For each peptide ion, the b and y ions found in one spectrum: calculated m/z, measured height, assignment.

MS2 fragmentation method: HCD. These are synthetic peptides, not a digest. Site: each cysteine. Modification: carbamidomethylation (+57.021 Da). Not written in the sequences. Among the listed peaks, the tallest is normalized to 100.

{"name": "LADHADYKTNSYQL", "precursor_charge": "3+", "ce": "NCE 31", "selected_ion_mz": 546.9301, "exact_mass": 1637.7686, "ms2": [[132.102, 100, "y1"], [185.128, 12, "b2"], [219.111, 2, "b4++"], [260.160, 15, "y2"], [300.155, 4, "b3"], [312.143, 2, "b6++"], [423.224, 2, "y3"], [437.214, 16, "b4"], [457.722, 5, "b8++"], [508.246, 27, "b9++"], [508.251, 27, "b5"], [565.267, 14, "b10++"], [566.269, 2, "y9++"], [601.788, 2, "y10++"], [608.783, 59, "b11++"], [623.278, 41, "b6"], [670.318, 2, "y11++"], [690.315, 39, "b12++"], [727.831, 3, "y12++"], [754.344, 21, "b13++"], [763.350, 4, "y13++"], [786.342, 49, "b7"], [914.437, 12, "b8"], [1015.484, 3, "b9"], [1129.527, 5, "b10"], [1216.559, 2, "b11"]]}

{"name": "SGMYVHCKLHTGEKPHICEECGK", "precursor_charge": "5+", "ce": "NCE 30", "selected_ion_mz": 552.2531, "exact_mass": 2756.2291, "ms2": [[145.061, 59, "b2"], [147.113, 34, "y1"], [204.134, 17, "y2"], [276.101, 16, "b3"], [448.186, 23, "y7++"], [515.566, 17, "y13+++"], [561.252, 13, "y14+++"], [565.242, 22, "y9++"], [607.284, 14, "b10++"], [629.289, 17, "y10++"], [694.989, 48, "y17+++"], [722.321, 28, "y12++"], [740.675, 100, "y18+++"], [755.684, 16, "b19+++"], [772.845, 43, "y13++"], [773.698, 29, "y19+++"], [782.281, 39, "y6"], [828.052, 27, "y20+++"], [895.365, 28, "y7"], [1129.476, 14, "y9"]]}

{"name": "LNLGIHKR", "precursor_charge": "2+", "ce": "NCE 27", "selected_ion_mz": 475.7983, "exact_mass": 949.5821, "ms2": [[175.119, 26, "y1"], [228.134, 92, "b2"], [303.214, 12, "y2"], [305.693, 7, "y5++"], [341.218, 9, "b3"], [362.235, 63, "y6++"], [398.240, 11, "b4"], [419.256, 83, "y7++"], [440.273, 35, "y3"], [511.324, 3, "b5"], [553.357, 16, "y4"], [610.378, 100, "y5"], [648.383, 7, "b6"], [723.462, 68, "y6"], [776.478, 10, "b7"], [837.505, 16, "y7"]]}

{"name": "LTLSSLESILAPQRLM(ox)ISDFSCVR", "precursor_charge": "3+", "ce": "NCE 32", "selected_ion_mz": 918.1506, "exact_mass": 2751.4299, "ms2": [[175.119, 31, "y1"], [215.139, 67, "b2"], [502.287, 17, "b5"], [668.318, 83, "y5"], [812.900, 96, "y13++"], [848.419, 81, "y14++"], [904.961, 100, "y15++"], [961.503, 24, "y16++"], [1005.019, 53, "y17++"], [1069.540, 50, "y18++"], [1126.082, 22, "y19++"], [1169.598, 26, "y20++"], [1213.114, 21, "y21++"]]}

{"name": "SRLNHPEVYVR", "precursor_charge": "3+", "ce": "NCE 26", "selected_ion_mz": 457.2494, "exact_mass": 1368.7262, "ms2": [[175.119, 3, "y1"], [244.140, 1, "b2"], [274.187, 1, "y2"], [304.667, 11, "b5++"], [353.193, 1, "b6++"], [381.711, 100, "y6++"], [417.714, 8, "b7++"], [437.251, 8, "y3"], [450.240, 2, "y7++"], [467.249, 4, "b8++"], [471.267, 10, "b4"], [507.262, 1, "y8++"], [536.319, 23, "y4"], [548.780, 4, "b9++"], [563.804, 2, "y9++"], [598.315, 1, "b10++"], [608.326, 66, "b5"], [665.362, 16, "y5"], [762.414, 21, "y6"]]}

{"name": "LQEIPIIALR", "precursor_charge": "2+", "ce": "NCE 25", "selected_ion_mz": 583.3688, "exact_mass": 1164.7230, "ms2": [[175.119, 5, "y1"], [242.150, 52, "b2"], [341.734, 5, "y6++"], [359.240, 4, "y3"], [371.193, 52, "b3"], [472.324, 4, "y4"], [484.277, 23, "b4"], [526.827, 5, "y9++"], [682.461, 100, "y6"], [795.545, 15, "y7"], [924.588, 52, "y8"]]}

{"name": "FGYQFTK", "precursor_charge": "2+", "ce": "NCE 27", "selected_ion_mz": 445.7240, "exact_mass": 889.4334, "ms2": [[147.113, 8, "y1"], [205.097, 21, "b2"], [248.160, 11, "y2"], [343.679, 5, "y5++"], [368.160, 3, "b3"], [372.190, 1, "y6++"], [395.229, 20, "y3"], [496.219, 5, "b4"], [523.287, 14, "y4"], [643.287, 1, "b5"], [686.351, 37, "y5"], [743.372, 100, "y6"]]}

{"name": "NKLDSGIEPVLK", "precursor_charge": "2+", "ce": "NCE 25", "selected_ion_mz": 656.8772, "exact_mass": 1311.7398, "ms2": [[147.113, 12, "y1"], [243.145, 59, "b2"], [260.197, 17, "y2"], [356.229, 52, "b3"], [359.265, 1, "y3"], [429.222, 1, "b8++"], [456.318, 42, "y4"], [471.256, 25, "b4"], [477.748, 5, "b9++"], [527.282, 2, "b10++"], [558.288, 8, "b5"], [583.824, 3, "b11++"], [585.361, 13, "y5"], [599.856, 28, "y11++"], [615.310, 4, "b6"], [698.445, 5, "y6"], [728.394, 10, "b7"], [755.466, 18, "y7"], [842.498, 34, "y8"], [857.436, 22, "b8"], [954.489, 1, "b9"], [957.525, 87, "y9"], [1053.557, 15, "b10"], [1070.609, 100, "y10"], [1166.642, 11, "b11"]]}

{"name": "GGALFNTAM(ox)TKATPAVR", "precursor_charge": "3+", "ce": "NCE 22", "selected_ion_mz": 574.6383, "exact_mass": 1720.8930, "ms2": [[115.050, 1, "b2"], [175.119, 1, "y1"], [186.087, 10, "b3"], [221.642, 1, "y4++"], [299.171, 15, "b4"], [371.732, 1, "y7++"], [422.256, 1, "y8++"], [442.277, 4, "y4"], [446.240, 8, "b5"], [495.774, 2, "y9++"], [531.292, 6, "y10++"], [554.776, 1, "b11++"], [560.283, 1, "b6"], [581.816, 10, "y11++"], [590.295, 1, "b12++"], [614.362, 2, "y6"], [638.838, 47, "y12++"], [640.819, 1, "b13++"], [661.330, 1, "b7"], [712.372, 100, "y13++"], [732.367, 1, "b8"], [768.914, 13, "y14++"], [774.398, 1, "b16++"], [804.432, 1, "y15++"], [879.403, 1, "b9"]]}